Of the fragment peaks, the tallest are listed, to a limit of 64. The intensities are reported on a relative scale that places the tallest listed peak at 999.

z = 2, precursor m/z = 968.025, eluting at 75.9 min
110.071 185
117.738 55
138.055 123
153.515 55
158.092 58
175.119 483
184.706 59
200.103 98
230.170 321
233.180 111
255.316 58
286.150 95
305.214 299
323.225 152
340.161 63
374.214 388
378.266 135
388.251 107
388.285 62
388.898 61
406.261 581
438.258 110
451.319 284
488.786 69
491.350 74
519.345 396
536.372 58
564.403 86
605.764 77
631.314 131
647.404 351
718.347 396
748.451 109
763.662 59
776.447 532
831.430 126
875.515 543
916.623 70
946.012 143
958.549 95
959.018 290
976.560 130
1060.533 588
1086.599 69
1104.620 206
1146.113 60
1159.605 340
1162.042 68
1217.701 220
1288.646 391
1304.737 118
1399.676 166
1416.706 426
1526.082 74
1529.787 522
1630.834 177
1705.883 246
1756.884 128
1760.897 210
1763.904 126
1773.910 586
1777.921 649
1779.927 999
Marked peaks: y1+ +R (175.12) | y3+ +AQ (374.21) | y5+ +QE (631.31) | y6+ +S (718.35) | y7+ +L (831.43) | y9+ +TQ (1060.53) | y10+ +V (1159.61) | y11+ +E (1288.65) | y12+ +Q (1416.71) | y13+ +L (1529.79) | b1+ +(+304.21)-T (406.26) | b2+ +L (519.35) | b3+ +Q (647.40) | b4+ +E (776.45) | b5+ +V (875.52) | b6+ +T (976.56) | b7+ +Q (1104.62) | b8+ +L (1217.70) | b9+ +S (1304.74) | y1-NH3+ (158.09) | y2-NH3+ (286.15) | y12-NH3+ (1399.68) | b6-H2O+ (958.55) | b7-H2O+ (1086.60) | a1+ (378.27) | a2+ (491.35) | a4+ (748.45) | precursor-H2O++ (959.02) | int. AQ (200.10) | intact tag (305.21)
Call: (+304.21)-TLQEVTQLSQEAQR
Estimated confidence: 0.99
Elemental formula: C75[13C]7H140N22[15N]2O29 | Monoisotopic mass: 1934.0394 Da | Intensity explained: 59% | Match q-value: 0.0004 | Source protein: Trifunctional enzyme subunit alpha, mitochondrial (HADHA, P40939) | Location: 112-125 | Observed mass: 1934.035 Da | Order taken from the database: Q10-E11, A12-Q13

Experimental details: Sample source (organism): Homo sapiens. The protease used was trypsin. Spectra were recorded on Orbitrap Exploris 480 using HCD fragmentation.